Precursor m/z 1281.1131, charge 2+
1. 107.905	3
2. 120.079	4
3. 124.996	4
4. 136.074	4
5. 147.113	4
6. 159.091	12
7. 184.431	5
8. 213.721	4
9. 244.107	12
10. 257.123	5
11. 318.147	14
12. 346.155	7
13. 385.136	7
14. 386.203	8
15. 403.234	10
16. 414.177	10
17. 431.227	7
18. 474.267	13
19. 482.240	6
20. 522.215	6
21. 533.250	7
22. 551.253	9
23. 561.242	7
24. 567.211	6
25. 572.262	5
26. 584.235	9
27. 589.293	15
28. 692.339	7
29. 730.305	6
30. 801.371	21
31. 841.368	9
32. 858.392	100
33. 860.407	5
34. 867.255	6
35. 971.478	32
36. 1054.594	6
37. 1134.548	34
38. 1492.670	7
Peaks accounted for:
120.079: imm. F
136.074: imm. Y
147.113: y1
159.091: imm. W
244.107: b2
257.123: internal QQ
385.136: internal GPDD
386.203: y3-NH3
403.234: y3
414.177: b4-H2O
431.227: internal YIGP
474.267: y4
561.242: b5-H2O
572.262: y5-NH3
589.293: y5
692.339: b6
801.371: y7
841.368: y8-NH3
858.392: y8
971.478: y9
1134.548: y10
Likeliest peptide: GWTSFIYTISGDVYIGPDDAQQK
Estimated probability: 99%
PTMs: none | Elemental formula: C117H169N27O38 | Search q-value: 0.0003 | Precursor neutral mass: 2560.212 Da | Residues whose order the peaks leave open: G1-W2, T3-I6, Y7-V13, P17-D18

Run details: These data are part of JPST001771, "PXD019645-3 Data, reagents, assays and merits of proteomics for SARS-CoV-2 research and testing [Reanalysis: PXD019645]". Proteolytic enzyme: trypsin. MS instrument: Orbitrap Fusion Lumos.